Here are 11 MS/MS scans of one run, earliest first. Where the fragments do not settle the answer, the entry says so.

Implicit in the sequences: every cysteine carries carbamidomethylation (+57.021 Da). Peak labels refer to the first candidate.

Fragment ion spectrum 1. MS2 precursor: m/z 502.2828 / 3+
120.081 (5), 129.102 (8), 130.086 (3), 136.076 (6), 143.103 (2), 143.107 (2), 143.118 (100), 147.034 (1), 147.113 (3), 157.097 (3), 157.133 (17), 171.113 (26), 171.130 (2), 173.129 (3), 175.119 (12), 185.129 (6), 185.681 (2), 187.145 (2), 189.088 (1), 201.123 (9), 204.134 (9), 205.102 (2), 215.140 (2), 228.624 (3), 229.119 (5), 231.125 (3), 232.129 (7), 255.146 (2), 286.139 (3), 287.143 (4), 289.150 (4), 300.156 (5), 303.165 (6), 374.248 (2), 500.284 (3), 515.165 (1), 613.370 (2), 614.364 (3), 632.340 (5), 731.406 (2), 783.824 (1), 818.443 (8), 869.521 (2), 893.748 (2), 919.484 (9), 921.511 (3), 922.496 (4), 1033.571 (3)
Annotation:
y(1) 175.119
y(3) 374.248
y(5) 632.340
y(6) 731.406
y(7) 818.443
y(8) 919.484
b(2) 171.113
b(3) 286.139
a(2) 143.118
int(IA-CO) 157.133
int(IA) 185.129
int(IT-CO) 187.145
int(TS) 189.088
int(DI-CO) 201.123
int(IT) 215.140
int(DI) 229.119
int(DIA) 300.156
Possible sequences:
- AVDIAITSVEEAKR isolated at M+3 (prob. 99%)
Precursor neutral mass: 1503.827 Da (M+3 peak)

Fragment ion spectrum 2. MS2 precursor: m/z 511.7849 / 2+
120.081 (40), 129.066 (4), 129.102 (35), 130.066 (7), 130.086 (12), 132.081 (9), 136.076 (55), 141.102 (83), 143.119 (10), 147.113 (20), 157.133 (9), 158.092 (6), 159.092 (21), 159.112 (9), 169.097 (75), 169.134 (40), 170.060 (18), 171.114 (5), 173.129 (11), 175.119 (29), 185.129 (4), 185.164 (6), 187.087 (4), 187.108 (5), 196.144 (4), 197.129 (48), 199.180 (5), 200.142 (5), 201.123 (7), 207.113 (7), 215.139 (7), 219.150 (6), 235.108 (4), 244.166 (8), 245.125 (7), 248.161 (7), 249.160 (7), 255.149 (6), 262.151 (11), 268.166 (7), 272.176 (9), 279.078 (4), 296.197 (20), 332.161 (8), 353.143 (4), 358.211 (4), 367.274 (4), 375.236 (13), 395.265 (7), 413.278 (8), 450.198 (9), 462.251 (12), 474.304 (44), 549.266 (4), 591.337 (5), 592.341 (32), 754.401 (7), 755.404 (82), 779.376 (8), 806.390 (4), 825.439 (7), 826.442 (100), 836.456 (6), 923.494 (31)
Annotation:
y(1) 175.119
y(2) 262.151
y(3) 375.236
y(4) 474.304
b(2) 197.129
b(3) 268.166
y(1)-NH3 158.092
y(2)-NH3 245.125
y(3)-NH3 358.211
a(2) 169.134
int(PAY) 332.161
immonium Y 136.076
Possible sequences:
- VPAYDVLSR isolated at M+3 (prob. 99%)
Precursor neutral mass: 1021.555 Da (M+3 peak)

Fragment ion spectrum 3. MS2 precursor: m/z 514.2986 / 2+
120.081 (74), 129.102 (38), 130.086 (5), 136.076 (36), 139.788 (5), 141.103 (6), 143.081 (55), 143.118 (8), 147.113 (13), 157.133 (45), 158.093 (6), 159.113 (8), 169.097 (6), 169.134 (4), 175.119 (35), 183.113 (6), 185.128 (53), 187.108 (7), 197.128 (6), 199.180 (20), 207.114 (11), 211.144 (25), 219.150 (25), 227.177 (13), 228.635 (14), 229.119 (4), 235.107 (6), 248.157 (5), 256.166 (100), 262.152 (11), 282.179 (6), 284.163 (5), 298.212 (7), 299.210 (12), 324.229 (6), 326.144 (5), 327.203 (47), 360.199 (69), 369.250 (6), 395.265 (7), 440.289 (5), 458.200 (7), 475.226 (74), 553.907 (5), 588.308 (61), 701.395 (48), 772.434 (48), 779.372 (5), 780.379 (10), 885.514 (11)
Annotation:
y(1) 175.119
y(3) 360.199
y(4) 475.226
y(5) 588.308
y(6) 701.395
y(7) 772.434
y(8) 885.514
b(2) 143.081
b(3) 256.166
b(4) 327.203
b(5) 440.289
y(1)-NH3 158.093
y(4)-NH3 458.200
a(4) 299.210
int(AL-CO) 157.133
int(AL) 185.128
int(LI-CO) 199.180
int(LI) 227.177
int(IN[+0.9840]) 229.119
int(LAL) 298.212
int(ALAL) 369.250
Possible sequences:
- AALALIN[+0.9840]GQR (prob. 99%)
Precursor neutral mass: 1026.583 Da

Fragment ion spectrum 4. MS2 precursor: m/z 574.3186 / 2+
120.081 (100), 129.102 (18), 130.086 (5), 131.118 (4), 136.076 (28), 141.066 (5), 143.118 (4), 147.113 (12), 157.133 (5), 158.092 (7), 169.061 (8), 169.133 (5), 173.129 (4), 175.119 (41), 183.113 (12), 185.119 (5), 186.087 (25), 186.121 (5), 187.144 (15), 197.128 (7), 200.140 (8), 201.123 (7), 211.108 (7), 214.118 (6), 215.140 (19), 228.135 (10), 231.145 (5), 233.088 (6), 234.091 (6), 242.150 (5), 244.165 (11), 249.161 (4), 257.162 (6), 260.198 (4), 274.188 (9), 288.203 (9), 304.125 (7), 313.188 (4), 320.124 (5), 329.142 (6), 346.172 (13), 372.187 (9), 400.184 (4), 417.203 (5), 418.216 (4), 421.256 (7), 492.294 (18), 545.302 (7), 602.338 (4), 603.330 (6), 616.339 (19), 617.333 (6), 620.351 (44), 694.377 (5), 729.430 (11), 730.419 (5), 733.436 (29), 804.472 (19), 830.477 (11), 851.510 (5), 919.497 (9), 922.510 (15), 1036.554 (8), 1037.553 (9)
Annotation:
y(1) 175.119
y(2) 274.188
y(3) 421.256
y(4) 492.294
y(5) 620.351
y(6) 733.436
y(7) 804.472
y(8) 919.497
b(2) 228.135
y(1)-NH3 158.092
y(2)-NH3 257.162
y(5)-NH3 603.330
b(2)-NH3 211.108
a(2) 200.140
int(IQ) 242.150
int(AIQ) 313.188
immonium F 120.081
Possible sequences:
- LNDAIQAFVR isolated at M+1 (prob. 99%)
Precursor neutral mass: 1146.623 Da (M+1 peak)

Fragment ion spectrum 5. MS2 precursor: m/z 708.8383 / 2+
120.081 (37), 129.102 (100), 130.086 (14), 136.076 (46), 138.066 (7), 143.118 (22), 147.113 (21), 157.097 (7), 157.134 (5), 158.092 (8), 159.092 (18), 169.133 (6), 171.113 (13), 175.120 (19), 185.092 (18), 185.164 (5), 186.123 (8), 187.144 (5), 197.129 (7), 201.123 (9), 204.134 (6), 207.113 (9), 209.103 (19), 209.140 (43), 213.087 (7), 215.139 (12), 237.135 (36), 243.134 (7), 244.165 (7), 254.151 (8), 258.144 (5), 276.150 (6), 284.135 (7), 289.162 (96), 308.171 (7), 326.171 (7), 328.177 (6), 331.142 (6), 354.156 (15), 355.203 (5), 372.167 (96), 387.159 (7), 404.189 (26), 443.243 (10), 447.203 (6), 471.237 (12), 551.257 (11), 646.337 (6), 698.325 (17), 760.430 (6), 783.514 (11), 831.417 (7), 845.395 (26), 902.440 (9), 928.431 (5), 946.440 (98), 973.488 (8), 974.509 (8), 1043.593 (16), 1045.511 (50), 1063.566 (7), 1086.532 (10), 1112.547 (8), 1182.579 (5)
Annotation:
y(1) 175.120
y(3) 289.162
y(4) 404.189
y(5) 551.257
y(6) 698.325
y(7) 845.395
y(8) 946.440
y(9) 1045.511
y(10) 1182.579
b(3) 372.167
b(4) 471.237
y(1)-NH3 158.092
y(4)-NH3 387.159
y(8)-H2O 928.431
b(3)-H2O 354.156
a(2) 207.113
a(4) 443.243
int(VT) 201.123
int(AH) 209.103
int(HV-CO) 209.140
int(HV) 237.135
int(AHV) 308.171
immonium F 120.081
immonium Y 136.076
Possible sequences:
- YAHVTFFFN[+0.9840]GGR (prob. 99%)
Precursor neutral mass: 1415.662 Da

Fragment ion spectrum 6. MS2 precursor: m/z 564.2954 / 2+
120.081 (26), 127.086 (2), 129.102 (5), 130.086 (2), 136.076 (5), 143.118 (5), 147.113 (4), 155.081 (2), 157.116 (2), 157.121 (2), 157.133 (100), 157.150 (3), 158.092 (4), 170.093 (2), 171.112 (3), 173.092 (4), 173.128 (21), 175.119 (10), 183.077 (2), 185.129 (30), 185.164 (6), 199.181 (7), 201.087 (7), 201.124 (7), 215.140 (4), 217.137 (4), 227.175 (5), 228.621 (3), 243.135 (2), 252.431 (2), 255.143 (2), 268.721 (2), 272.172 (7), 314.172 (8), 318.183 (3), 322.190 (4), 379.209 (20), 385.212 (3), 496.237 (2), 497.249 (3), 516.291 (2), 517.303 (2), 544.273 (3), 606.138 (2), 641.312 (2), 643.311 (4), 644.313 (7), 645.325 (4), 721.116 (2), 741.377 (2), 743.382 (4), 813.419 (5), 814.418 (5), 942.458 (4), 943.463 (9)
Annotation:
y(1) 175.119
y(2) 322.190
y(3) 379.209
y(5) 641.312
b(2) 185.129
b(3) 314.172
b(4) 385.212
y(1)-NH3 158.092
a(2) 157.133
int(AV-CO) 143.118
int(AV) 171.112
int(EA-CO) 173.092
int(EA-H2O) 183.077
int(EA) 201.087
int(IE-CO) 215.140
int(IE) 243.135
int(AVF) 318.183
immonium F 120.081
Possible sequences:
- AIEAVFDGFR isolated at M+3 (prob. 99%)
Precursor neutral mass: 1126.576 Da (M+3 peak)

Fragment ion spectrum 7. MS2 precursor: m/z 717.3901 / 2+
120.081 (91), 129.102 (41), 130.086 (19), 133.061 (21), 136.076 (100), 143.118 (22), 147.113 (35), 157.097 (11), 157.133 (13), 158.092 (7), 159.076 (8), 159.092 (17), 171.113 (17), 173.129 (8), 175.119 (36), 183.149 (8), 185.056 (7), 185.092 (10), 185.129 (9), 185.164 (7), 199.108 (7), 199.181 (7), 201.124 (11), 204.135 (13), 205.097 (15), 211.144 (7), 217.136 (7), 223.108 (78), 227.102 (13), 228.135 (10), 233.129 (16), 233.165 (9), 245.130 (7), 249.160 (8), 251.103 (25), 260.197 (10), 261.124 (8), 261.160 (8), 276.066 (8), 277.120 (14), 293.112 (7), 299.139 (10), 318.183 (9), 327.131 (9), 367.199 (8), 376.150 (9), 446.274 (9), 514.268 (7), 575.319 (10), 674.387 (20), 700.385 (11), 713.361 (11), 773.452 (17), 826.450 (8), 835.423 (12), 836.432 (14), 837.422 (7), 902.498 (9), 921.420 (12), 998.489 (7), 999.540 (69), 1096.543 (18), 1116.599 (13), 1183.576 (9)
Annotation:
y(1) 175.119
y(4) 446.274
y(5) 575.319
y(6) 674.387
y(7) 773.452
y(8) 902.498
y(9) 999.540
b(2) 205.097
b(3) 318.183
y(1)-NH3 158.092
immonium F 120.081
Possible sequences:
- FGINPEVVESIAR isolated at M+3 (prob. 99%)
Precursor neutral mass: 1432.766 Da (M+3 peak)

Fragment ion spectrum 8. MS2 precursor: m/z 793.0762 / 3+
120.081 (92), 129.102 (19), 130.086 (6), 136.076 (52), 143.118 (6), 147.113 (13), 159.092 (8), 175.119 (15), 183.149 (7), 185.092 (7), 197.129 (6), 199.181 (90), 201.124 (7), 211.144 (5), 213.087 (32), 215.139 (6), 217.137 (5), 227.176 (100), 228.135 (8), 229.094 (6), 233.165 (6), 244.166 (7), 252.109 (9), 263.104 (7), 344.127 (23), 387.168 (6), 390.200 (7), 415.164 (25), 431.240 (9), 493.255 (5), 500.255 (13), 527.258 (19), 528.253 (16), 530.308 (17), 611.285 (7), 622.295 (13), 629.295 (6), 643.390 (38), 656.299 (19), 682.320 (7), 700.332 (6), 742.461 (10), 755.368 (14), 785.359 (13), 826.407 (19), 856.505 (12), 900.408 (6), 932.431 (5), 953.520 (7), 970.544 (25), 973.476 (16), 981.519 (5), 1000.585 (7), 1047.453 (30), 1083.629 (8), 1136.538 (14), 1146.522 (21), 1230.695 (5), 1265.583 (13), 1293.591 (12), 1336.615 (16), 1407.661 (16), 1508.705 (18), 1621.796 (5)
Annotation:
y(1) 147.113
y(3) 390.200
y(4) 527.258
y(5) 656.299
y(6) 755.368
y(7) 826.407
y(8) 973.476
y(9) 1136.538
y(10) 1265.583
y(11) 1336.615
y(12) 1407.661
y(13) 1508.705
y(14) 1621.796
b(2) 227.176
y(1)-H2O 129.102
y(1)-NH3 130.086
a(2) 199.181
int(IP-CO) 183.149
int(PD-CO) 185.092
int(LT-H2O) 197.129
int(IP) 211.144
int(PD) 213.087
int(LT) 215.139
int(HN) 252.109
int(PDM) 344.127
int(PDMA) 415.164
int(PDMAL) 528.253
int(PDMALT) 629.295
immonium F 120.081
immonium Y 136.076
Possible sequences:
- LLIPDMALTAAEYFAVEHNEK isolated at M+2 (prob. 90%)
Precursor neutral mass: 2376.207 Da (M+2 peak)

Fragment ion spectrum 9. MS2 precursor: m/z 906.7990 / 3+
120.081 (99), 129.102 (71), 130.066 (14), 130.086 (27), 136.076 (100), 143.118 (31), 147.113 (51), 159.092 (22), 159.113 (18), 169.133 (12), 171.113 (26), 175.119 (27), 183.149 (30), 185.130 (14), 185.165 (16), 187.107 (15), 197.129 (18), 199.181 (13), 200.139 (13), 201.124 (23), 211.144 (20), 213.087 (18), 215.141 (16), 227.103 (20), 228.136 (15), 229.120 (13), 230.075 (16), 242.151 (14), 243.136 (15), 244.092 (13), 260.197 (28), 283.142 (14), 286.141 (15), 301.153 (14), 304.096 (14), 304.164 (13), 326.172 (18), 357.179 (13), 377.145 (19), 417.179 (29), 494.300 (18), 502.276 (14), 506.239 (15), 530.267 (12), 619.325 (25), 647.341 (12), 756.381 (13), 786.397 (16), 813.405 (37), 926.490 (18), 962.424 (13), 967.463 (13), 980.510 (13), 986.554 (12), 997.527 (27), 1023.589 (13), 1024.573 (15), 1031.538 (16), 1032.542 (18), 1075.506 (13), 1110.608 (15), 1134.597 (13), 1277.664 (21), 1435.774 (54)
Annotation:
y(1) 147.113
y(4) 506.239
y(5) 619.325
y(6) 756.381
y(7) 813.405
y(8) 926.490
y(9) 997.527
y(10) 1110.608
y(13) 1435.774
b(2) 171.113
b(4) 417.179
b(5) 530.267
y(1)-H2O 129.102
y(1)-NH3 130.086
a(2) 143.118
int(LP-CO) 183.149
int(LA) 185.130
int(DL-CO) 201.124
int(LP) 211.144
int(PD) 213.087
int(DL) 229.120
int(NN[+0.9840]) 230.075
int(AIG) 242.151
int(GMD) 304.096
int(LPD) 326.172
int(NN[+0.9840]F) 377.145
immonium F 120.081
immonium Y 136.076
Possible sequences:
- LGMDLVNN[+0.9840]FYLPDLLAIGHICAQK isolated at M+2 (prob. 45%)
- LGMDLVN[+0.9840]NFYLPDLLAIGHICAQK isolated at M+2 (prob. 40%)
Precursor neutral mass: 2717.375 Da (M+2 peak)

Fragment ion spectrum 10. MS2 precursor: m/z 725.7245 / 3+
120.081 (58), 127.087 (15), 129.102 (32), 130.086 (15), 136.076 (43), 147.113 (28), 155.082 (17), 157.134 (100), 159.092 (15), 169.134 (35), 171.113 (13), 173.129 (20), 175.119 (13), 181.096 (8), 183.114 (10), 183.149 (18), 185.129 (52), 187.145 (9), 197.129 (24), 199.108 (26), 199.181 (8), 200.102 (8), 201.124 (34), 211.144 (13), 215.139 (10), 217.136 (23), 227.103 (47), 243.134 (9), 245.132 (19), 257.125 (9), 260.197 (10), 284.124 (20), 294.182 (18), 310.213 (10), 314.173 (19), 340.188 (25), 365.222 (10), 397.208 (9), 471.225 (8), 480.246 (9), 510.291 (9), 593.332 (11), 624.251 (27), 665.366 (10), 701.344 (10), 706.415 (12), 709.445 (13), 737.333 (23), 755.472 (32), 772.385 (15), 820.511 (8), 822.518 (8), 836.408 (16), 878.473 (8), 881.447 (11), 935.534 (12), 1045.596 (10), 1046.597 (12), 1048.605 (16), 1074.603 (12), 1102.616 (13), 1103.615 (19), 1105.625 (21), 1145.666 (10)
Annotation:
y(1) 147.113
y(2) 294.182
y(3) 365.222
y(3)++ 183.114
y(4) 480.246
y(5) 593.332
y(6) 706.415
y(9) 1045.596
y(10) 1102.616
b(2) 185.129
b(3) 314.173
y(1)-H2O 129.102
y(1)-NH3 130.086
a(2) 157.134
int(GAQ) 257.125
int(GPE) 284.124
int(PEI) 340.188
int(GPEI) 397.208
immonium F 120.081
y(9) M+1 1046.597
y(10) M+1 1103.615
Possible sequences:
- AIEMGAQAVTVGPEIILDAFK isolated at M+2 (prob. 98%)
Precursor neutral mass: 2174.152 Da (M+2 peak)

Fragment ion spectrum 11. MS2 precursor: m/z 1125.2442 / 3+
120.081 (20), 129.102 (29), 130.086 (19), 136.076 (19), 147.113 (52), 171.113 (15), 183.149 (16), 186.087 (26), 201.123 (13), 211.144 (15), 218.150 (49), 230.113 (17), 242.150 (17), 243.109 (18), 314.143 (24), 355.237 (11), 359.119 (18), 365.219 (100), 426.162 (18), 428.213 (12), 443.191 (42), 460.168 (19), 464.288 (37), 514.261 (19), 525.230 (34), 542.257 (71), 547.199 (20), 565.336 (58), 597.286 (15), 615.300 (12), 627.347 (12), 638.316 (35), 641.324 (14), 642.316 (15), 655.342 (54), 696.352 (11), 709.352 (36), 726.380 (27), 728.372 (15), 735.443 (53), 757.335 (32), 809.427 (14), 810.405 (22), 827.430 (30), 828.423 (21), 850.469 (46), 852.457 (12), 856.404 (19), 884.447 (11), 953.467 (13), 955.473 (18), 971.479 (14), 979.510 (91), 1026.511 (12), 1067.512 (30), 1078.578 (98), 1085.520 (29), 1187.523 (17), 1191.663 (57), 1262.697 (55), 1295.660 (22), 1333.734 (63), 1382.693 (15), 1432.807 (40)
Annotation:
y(1) 147.113
y(2) 218.150
y(3) 365.219
y(4) 464.288
y(5) 565.336
y(7) 735.443
y(8) 850.469
y(9) 979.510
y(10) 1078.578
y(11) 1191.663
y(12) 1262.697
y(13) 1333.734
y(14) 1432.807
b(2) 186.087
b(3) 243.109
b(4) 314.143
b(5) 443.191
b(6) 542.257
b(7) 655.342
b(8) 726.380
b(9) 827.430
b(10) 884.447
b(11) 971.479
b(12) 1085.520
b(14) 1295.660
b(15) 1382.693
y(1)-H2O 129.102
y(1)-NH3 130.086
y(2)-NH3 201.123
b(5)-NH3 426.162
b(6)-NH3 525.230
b(7)-NH3 638.316
b(8)-NH3 709.352
b(9)-NH3 810.405
b(11)-H2O 953.467
b(12)-H2O 1067.512
a(6) 514.261
a(7) 627.347
int(VA) 171.113
int(PL-CO) 183.149
int(PL) 211.144
int(TQ) 230.113
int(VAA) 242.150
int(VAAL) 355.237
int(QDD) 359.119
int(TQDD) 460.168
immonium F 120.081
Possible sequences:
- NAGAEVIATGSNPLSTQDDVVAALVEDGITVFAK isolated at M+1 (prob. 99%)
Precursor neutral mass: 3372.711 Da (M+1 peak)

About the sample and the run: Peptides were generated by digestion with trypsin. Instrument: Q Exactive HF; fragmentation: HCD.